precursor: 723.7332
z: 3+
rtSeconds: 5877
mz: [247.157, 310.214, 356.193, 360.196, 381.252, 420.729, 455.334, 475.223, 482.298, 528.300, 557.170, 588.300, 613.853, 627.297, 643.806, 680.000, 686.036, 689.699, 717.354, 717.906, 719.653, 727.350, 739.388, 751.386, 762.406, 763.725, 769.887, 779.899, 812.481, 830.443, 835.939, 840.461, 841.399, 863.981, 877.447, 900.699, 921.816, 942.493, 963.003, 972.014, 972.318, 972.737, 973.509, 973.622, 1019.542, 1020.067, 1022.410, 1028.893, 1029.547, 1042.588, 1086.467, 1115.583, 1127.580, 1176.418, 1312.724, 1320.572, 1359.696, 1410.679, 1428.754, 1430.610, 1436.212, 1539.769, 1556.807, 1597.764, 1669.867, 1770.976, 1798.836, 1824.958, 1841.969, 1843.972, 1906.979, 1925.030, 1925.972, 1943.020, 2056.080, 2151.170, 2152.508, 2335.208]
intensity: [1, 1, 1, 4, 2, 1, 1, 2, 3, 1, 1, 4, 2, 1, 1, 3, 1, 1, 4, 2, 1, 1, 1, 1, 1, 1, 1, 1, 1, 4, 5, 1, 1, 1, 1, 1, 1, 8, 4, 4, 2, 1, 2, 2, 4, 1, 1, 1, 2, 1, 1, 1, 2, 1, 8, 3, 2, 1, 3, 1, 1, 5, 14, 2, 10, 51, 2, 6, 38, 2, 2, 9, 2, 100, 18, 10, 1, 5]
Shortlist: {"ILTATIEN[Deamidated]NRVILEIDNAR": "75%", "ILTATIENN[Deamidated]RVILEIDNAR": "20%"}
The peaks do not settle the modification site.
Protein match: Keratin, type I cytoskeletal 13 (KRT13, P13646) | Position in protein: 166-184 | Protein's organism: Homo sapiens | Neutral mass: 2168.178 Da
Matched peaks, assuming the first: 310.214 = b3-H2O, 360.196 = y3, 381.252 = b4-H2O, 475.223 = y4, 482.298 = b5-H2O, 588.300 = y5, 686.036 = y18+++, 717.354 = y6, 717.906 = b13-H2O++, 769.887 = y13-H2O++, 830.443 = y7, 877.447 = y15-NH3++, 963.003 = y17-H2O++, 972.014 = y17++, 1019.542 = y18-H2O++, 1042.588 = y9, 1312.724 = y11, 1539.769 = y13-NH3, 1556.807 = y13, 1669.867 = y14, 1824.958 = y16-NH3, 1841.969 = y16, 1906.979 = b17-NH3, 1925.030 = y17-H2O, 1925.972 = y17-NH3, 1943.020 = y17, 2056.080 = y18

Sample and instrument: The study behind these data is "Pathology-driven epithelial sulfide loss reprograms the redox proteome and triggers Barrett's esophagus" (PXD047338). The biological source of the sample is Homo sapiens. The digesting enzyme was trypsin. These spectra were measured on timsTOF Pro 2.